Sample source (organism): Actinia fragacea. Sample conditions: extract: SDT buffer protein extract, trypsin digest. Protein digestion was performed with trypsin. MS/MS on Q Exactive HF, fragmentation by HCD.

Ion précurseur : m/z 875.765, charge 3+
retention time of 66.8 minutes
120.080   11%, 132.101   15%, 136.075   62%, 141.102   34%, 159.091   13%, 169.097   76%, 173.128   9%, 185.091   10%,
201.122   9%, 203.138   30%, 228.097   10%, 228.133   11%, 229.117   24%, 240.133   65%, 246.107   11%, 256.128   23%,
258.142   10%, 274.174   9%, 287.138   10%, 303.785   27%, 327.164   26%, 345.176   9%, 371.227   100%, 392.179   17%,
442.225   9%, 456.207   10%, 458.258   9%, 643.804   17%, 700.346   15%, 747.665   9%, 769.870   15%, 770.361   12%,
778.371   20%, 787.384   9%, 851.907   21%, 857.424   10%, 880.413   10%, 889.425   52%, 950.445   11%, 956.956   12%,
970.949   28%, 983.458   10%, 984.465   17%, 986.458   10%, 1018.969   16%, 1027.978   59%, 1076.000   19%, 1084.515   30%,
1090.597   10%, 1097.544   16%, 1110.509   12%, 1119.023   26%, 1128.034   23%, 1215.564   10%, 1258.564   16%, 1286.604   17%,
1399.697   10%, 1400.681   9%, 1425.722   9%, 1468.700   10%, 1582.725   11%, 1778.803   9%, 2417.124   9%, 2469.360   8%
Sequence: SGTVEPHELHQALSSFGYNLSPAAL 99%
Monoisotopic mass: 2624.2871 Da; Backbone bonds with an ion: 15 of 24; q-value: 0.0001; Source protein: Sorcin-like isoform X1 (LOC116305206, A0A6P8IVC6)
Peak annotations:
- 371.227: y4
- 169.097: int PA
- 240.133: int PAA
- 136.075: Y immonium
- 1027.978: b19^2
- 889.425: b17^2
- 141.102: int PA-CO
- 203.138: y2
- 1084.515: b20^2
- 970.949: b18^2
- 1119.023: b21-H2O^2
- 327.164: b4-H2O
- 229.117: int VE
- 256.128: int SPA
- 1128.034: b21^2
- 851.907: b16-H2O^2
- 778.371: b15-H2O^2
- 1076.000: b20-NH3^2
- 643.804: b12^2
- 1286.604: b12
- 1018.969: b19-H2O^2
- 132.101: y1
- 700.346: b13^2
- 950.445: b9
- 228.133: int NL
- 120.080: F immonium
- 246.107: b3
- 185.091: int SP
- 228.097: b3-H2O
- 880.413: b17-H2O^2
- 1215.564: b11
- 1399.697: b13
- 258.142: int GTV
- 1468.700: b14-H2O
- 456.207: b5-H2O
- 274.174: y3
- 173.128: int TV-CO
- 458.258: y5
- 787.384: b15^2
- 201.122: int TV
- 345.176: b4